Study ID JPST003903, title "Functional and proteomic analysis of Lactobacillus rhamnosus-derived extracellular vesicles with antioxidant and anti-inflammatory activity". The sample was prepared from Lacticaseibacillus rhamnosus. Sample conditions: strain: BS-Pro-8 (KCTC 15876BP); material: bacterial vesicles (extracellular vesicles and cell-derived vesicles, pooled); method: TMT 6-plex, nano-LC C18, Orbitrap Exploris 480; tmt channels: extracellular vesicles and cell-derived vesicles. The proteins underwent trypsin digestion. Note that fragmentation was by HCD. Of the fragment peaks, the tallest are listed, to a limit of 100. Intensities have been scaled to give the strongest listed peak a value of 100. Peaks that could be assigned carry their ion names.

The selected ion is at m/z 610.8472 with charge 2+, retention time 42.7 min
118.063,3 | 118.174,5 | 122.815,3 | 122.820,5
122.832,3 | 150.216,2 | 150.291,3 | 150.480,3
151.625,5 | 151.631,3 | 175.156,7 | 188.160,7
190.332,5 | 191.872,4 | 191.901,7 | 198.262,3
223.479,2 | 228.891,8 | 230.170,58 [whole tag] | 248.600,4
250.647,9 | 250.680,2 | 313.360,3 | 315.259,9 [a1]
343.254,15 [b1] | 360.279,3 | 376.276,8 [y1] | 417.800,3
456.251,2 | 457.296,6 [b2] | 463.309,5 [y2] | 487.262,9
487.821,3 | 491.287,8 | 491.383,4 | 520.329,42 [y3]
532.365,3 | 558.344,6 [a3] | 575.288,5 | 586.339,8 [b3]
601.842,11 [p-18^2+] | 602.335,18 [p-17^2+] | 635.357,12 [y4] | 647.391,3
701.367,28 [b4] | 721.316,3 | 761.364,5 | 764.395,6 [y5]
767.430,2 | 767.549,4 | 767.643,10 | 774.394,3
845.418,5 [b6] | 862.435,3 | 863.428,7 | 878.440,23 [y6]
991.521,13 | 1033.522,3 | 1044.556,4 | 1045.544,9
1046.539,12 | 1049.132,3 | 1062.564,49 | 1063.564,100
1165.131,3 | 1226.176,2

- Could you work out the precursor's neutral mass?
  With 1.00728 as the proton mass, (m/z − 1.00728) × 2 = 1219.680 Da.

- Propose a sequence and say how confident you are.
  1) [TMT6plex]-LNEDGSK[TMT6plex] (99%)

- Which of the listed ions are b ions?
  b1, b2, b3, b4 and b6.

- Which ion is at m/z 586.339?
  The peak at m/z 586.339 is assigned to b3, which represents the first 3 residues (LNE), charge 1+.

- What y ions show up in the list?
  y1, y2, y3, y4, y5 and y6.